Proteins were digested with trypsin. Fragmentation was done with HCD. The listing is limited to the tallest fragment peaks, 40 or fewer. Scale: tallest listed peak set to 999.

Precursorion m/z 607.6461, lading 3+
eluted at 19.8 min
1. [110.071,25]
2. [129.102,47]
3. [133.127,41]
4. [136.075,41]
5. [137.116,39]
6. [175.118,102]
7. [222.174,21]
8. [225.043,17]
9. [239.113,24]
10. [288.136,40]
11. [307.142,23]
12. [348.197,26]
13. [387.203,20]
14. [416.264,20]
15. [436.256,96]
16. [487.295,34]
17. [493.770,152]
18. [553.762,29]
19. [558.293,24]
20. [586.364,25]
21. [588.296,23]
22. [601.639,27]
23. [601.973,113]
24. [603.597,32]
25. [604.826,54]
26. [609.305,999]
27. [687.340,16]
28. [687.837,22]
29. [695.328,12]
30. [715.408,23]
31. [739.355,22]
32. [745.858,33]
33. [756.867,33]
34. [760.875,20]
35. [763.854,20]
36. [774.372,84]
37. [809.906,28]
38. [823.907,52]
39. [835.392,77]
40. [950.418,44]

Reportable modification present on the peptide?
No, none to report.

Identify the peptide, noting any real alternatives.
YKREEEDREVAAAVR
Conf.: near certain, 99%

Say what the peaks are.
136.075 is immonium Y; 175.118 is y1; 416.264 is y4; 436.256 is y8^2; 487.295 is y5; 493.770 is y9^2; 553.762 is b8^2; 558.293 is y10^2; 586.364 is y6; 601.639 is precursor-H2O^3; 601.973 is precursor-NH3^3; 687.340 is y12^2; 687.837 is y12^2 isotope; 715.408 is y7; 756.867 is y13-NH3^2; 774.372 is b13^2; 823.907 is b14^2; 835.392 is b6; 950.418 is b7

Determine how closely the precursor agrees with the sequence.
The error is -0.7 ppm, given a calculated m/z of 607.6465.